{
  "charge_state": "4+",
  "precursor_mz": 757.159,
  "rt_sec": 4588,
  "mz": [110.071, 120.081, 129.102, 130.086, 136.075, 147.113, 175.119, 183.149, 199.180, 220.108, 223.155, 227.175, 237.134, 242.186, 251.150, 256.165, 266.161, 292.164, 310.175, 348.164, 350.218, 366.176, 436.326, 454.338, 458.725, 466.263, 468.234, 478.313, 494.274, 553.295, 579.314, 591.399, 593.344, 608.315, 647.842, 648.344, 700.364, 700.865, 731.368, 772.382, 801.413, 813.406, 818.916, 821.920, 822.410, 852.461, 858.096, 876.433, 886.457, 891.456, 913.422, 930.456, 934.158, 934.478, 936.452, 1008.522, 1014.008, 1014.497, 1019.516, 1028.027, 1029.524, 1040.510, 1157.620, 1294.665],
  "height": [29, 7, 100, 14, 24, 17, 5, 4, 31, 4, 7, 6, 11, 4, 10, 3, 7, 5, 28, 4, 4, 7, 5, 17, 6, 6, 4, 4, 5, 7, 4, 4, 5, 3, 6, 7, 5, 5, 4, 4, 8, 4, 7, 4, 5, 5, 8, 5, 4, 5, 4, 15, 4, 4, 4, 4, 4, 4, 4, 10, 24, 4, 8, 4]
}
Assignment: LIKVHLDKAQQN(deam)NVEHKVETFSGVYK
How sure: medium
Other possibilities: LIKVHLDKAQQNN(deam)VEHKVETFSGVYK - very low
Peaks accounted for (top candidate): y1-H2O at 129.10, a2 at 199.18, imm. H at 110.07, y2 at 310.18, y9 at 1029.52, imm. Y at 136.08, b4 at 454.34, y1 at 147.11, y8 at 930.46, y1-NH3 at 130.09, internal VH at 237.13, internal HL at 251.15, y7 at 801.41, y22+++ at 858.10, y10 at 1157.62, internal HL-CO at 223.16, internal HK at 266.16, y5 at 553.30, y11++ isotope at 648.34, imm. F at 120.08, internal HLD at 366.18, y14++ at 818.92, b2 at 227.18, y11++ at 647.84, y4 at 466.26, y15++ at 876.43, y2-H2O at 292.16, b4-H2O at 436.33, y6 at 700.36, internal HLDK at 494.27, b5 at 591.40, internal VHL at 350.22, internal IKVH at 478.31, internal IK at 242.19, y10++ at 579.31, y8-NH3 at 913.42, y11 at 1294.67

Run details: organism=Homo sapiens. Conditions of this sample: material: primary fibroblasts; treatment: untreated control; extract: nuclear protein fraction; method: LC-MS/MS Q Exactive, data-dependent, label-free. enzyme=trypsin. Ion dissociation was performed by HCD.